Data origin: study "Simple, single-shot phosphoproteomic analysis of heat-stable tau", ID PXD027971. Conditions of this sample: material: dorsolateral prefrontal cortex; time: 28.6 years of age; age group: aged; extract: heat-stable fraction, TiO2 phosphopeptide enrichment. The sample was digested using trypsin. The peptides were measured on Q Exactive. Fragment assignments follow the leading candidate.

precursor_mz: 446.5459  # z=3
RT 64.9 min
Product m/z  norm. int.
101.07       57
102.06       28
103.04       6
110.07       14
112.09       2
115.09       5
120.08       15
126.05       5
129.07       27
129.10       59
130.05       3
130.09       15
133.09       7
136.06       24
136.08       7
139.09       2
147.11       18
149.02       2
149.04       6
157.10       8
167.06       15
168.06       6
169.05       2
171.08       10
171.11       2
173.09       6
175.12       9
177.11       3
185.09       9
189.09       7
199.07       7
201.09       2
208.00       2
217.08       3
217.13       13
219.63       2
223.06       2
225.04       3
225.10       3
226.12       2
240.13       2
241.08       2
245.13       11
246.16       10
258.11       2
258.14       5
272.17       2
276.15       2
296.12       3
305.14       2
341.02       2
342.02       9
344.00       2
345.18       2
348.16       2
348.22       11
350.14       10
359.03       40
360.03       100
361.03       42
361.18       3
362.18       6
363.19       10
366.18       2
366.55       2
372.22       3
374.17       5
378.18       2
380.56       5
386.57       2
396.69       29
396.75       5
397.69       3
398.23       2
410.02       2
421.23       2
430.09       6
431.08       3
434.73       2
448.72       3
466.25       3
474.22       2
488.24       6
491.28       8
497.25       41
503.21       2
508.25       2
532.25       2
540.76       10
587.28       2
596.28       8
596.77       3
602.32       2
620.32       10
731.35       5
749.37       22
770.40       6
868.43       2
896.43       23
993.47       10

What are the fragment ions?
y1 147.11
y2 276.15
y3 363.19
y4 491.28
y5 620.32
y6 749.37
y7 896.43
y7++ 448.72
y8++ 497.25
y9++ 540.76
b2 129.07
b3 258.11
y1-H2O 129.10
y1-NH3 130.09
y2-H2O 258.14
y3-H2O 345.18
y3-H2O++ 173.09
y6-H2O 731.35
y6-H2O++ 366.18
y8-H2O++ 488.24
y9-NH3++ 532.25
y10-H2O++ 596.28
y10-NH3++ 596.77
a2 101.07
PFE internal 374.17
EEKS internal 474.22
PFEE internal 503.21
imm E 102.06
imm F 120.08

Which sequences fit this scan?
GAESPFEEKSEK
Posterior probability: 0.99